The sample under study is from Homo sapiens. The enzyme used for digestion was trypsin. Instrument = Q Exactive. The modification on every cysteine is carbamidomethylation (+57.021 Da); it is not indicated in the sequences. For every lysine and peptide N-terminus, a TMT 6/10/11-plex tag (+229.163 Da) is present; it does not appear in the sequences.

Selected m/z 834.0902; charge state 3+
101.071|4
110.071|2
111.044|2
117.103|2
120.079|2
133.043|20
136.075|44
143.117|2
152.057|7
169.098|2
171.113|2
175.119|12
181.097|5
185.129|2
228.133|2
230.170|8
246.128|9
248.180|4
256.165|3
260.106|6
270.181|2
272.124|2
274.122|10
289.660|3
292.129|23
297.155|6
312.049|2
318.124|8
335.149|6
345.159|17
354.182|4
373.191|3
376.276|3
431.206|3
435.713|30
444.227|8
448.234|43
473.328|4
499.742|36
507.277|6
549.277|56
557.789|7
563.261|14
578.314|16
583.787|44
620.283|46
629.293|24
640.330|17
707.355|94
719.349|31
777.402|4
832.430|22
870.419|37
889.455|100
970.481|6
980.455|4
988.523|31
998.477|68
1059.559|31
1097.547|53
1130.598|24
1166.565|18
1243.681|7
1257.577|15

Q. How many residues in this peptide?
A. 20 residues.

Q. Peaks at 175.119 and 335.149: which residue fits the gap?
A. Peak-to-peak difference 160.030; matches cysteine (C) with carbamidomethylation, residue mass 160.031.

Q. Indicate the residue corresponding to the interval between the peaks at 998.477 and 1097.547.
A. The match is valine (V): gap 99.070, residue mass 99.068.

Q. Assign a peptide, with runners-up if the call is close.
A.
  NYAEYQVCLAAVGLVGDLCR (99%)

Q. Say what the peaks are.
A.
mz,ion
175.119,y1
335.149,y2
448.234,y3
563.261,y4
620.283,y5
719.349,y6
832.430,y7
889.455,y8
988.523,y9
1059.559,y10
1130.598,y11
1243.681,y12
507.277,b2
578.314,b3
707.355,b4
870.419,b5
998.477,b6
1097.547,b7
1257.577,b8
318.124,y2-NH3
431.206,y3-NH3
970.481,a6
143.117,internal AV-CO
171.113,internal AV
185.129,internal LA
228.133,internal QV
246.128,internal CL-CO
256.165,internal LAA
260.106,internal VC
270.181,internal VGL
272.124,internal VGD
274.122,internal CL
292.129,internal YQ
345.159,internal CLA
373.191,internal VCL
444.227,internal VCLA
101.071,immonium Q
133.043,immonium C(cam)
136.075,immonium Y
230.170,cleaved tag

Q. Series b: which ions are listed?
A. b2, b3, b4, b5, b6, b7 and b8.

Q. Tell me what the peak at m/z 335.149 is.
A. What appears at m/z 335.149 is y2, namely the last 2 residues (CR), charge 1+.

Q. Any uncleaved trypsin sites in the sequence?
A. No missed cleavages.

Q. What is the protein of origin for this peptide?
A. Importin subunit beta-1 (KPNB1, Q14974), residues 660 to 679.